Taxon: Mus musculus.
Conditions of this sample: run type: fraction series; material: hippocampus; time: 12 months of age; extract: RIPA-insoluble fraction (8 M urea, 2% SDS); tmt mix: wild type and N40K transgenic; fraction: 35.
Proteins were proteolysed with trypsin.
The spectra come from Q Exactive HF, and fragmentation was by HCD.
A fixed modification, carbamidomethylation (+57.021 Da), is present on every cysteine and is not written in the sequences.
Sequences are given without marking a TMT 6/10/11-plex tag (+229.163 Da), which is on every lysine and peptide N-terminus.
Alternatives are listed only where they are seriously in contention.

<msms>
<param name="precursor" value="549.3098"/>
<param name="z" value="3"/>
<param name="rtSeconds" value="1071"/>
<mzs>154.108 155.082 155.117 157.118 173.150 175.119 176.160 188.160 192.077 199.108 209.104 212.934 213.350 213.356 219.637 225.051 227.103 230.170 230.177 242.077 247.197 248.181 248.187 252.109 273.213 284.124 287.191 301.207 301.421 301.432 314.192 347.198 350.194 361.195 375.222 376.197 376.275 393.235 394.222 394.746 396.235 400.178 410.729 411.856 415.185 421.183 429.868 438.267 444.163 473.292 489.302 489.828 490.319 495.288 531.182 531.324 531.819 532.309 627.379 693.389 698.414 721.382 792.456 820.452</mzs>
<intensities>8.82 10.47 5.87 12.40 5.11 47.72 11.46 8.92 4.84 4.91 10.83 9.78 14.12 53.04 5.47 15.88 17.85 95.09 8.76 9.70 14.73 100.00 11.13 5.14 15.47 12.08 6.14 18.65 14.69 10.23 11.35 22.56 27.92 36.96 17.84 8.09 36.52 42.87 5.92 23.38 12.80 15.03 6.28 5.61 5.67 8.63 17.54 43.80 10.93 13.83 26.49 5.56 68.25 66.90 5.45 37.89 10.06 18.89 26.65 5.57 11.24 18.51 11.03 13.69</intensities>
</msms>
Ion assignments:
219.637  b2^2
230.170  tag ion
273.213  a1
284.124  GPE internal
301.207  b1
314.192  y3^2
361.195  b5^2
376.275  y1
410.729  b6^2
421.183  HGPE internal
438.267  b2
473.292  y2-17
490.319  y2
495.288  b3
627.379  y3
693.389  a5
698.414  y4
721.382  b5
792.456  a6
820.452  b6
Sequence: AHGPEVQAHNK 99%
Mods: only the fixed ones
Theoretical neutral mass: 1644.9102 Da
Matched intensity: 41%
Backbone bonds with an ion: 9 of 10
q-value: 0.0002
Protein: Disks large homolog 5 (Dlg5, E9Q9R9)
Order taken from the database: P4-E5